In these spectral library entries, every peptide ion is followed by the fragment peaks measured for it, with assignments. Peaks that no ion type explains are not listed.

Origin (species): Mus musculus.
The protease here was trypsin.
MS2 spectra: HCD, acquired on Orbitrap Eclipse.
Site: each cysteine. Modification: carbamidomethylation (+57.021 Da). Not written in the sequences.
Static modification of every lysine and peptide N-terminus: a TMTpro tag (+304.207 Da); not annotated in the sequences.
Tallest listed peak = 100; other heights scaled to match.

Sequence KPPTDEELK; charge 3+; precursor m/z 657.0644
305.214 ... 79 tag ion
369.262 ... 40 b1++
451.320 ... 100 y1+
564.404 ... 18 y2+
616.838 ... 30 y8++
737.516 ... 54 b1+
822.488 ... 18 y4+
1135.619 ... 16 y7+
1232.666 ... 77 y8+
Reliability: 99%

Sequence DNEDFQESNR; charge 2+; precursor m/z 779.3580
120.081 ... 64 immonium F
158.092 ... 24 y1-NH3+
175.119 ... 100 y1+
272.135 ... 33 y2-NH3+
289.161 ... 14 y2+
305.214 ... 16 tag ion
341.108 ... 8 int NED-H2O
359.120 ... 25 int NED
359.167 ... 14 y3-NH3+
376.194 ... 46 y3+
391.162 ... 9 int DFQ
420.241 ... 34 b1+
487.227 ... 8 y4-H2O+
505.236 ... 10 y4+
633.293 ... 17 y5+
663.325 ... 15 b3+
895.388 ... 7 y7+
1053.479 ... 9 b6+
1121.453 ... 13 y9-NH3+
1138.475 ... 26 y9+
Reliability: 99%

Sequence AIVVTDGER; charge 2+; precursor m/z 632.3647
112.087 ... 2 immonium R-NH3
158.092 ... 9 y1-NH3+
159.076 ... 2 int GE-CO
175.119 ... 37 y1+
187.071 ... 2 int GE
213.160 ... 2 int IV
217.082 ... 2 int TD
305.214 ... 6 tag ion
344.157 ... 5 y3-NH3+
348.257 ... 4 a1+
361.183 ... 100 y3+
376.252 ... 20 b1+
403.146 ... 2 int TDGE
459.184 ... 5 y4-NH3+
461.341 ... 3 a2+
476.210 ... 3 y4+
489.336 ... 18 b2+
560.231 ... 4 y5-NH3+
560.409 ... 2 a3+
577.258 ... 3 y5+
588.404 ... 22 b3+
623.357 ... 2 parent-H2O++
659.300 ... 2 y6-NH3+
676.327 ... 4 y6+
687.472 ... 9 b4+
775.394 ... 8 y7+
788.521 ... 3 b5+
888.479 ... 7 y8+
903.547 ... 7 b6+
Reliability: 99%

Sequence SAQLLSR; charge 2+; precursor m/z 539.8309
112.087 ... 7 immonium R-NH3
158.092 ... 27 y1-NH3+
175.119 ... 100 y1+
245.124 ... 21 y2-NH3+
262.151 ... 13 y2+
305.214 ... 22 tag ion
313.187 ... 10 int AQL
358.208 ... 10 y3-NH3+
375.235 ... 8 y3+
392.246 ... 14 b1+
463.283 ... 23 b2+
488.319 ... 10 y4+
530.825 ... 16 parent-H2O++
563.347 ... 7 a3+
591.342 ... 86 b3+
616.377 ... 7 y5+
676.431 ... 18 a4+
687.414 ... 11 y6+
704.426 ... 63 b4+
817.509 ... 17 b5+
Reliability: 99%

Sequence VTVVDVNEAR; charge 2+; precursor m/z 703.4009
158.092 ... 9 y1-NH3+
173.128 ... 3 int TV-CO
175.119 ... 33 y1+
187.108 ... 3 int VD-CO
201.123 ... 5 int TV
215.103 ... 5 int VD
229.129 ... 7 y2-NH3+
244.093 ... 5 int NE
246.156 ... 41 y2+
305.214 ... 20 tag ion
314.171 ... 3 int VVD
315.130 ... 3 int NEA
343.161 ... 3 int VNE
375.198 ... 5 y3+
376.288 ... 19 a1+
404.283 ... 32 b1+
415.219 ... 5 int TVVD
472.215 ... 10 y4-NH3+
487.320 ... 3 b2-H2O+
489.241 ... 7 y4+
505.331 ... 16 b2+
571.284 ... 3 y5-NH3+
576.404 ... 3 a3+
586.388 ... 4 b3-H2O+
588.310 ... 100 y5+
604.399 ... 20 b3+
686.310 ... 5 y6-NH3+
694.395 ... 3 parent-H2O++
802.405 ... 6 y7+
818.494 ... 37 b5+
901.474 ... 8 y8+
917.562 ... 6 b6+
1002.520 ... 26 y9+
1031.603 ... 5 b7+
1160.646 ... 3 b8+
Reliability: 99%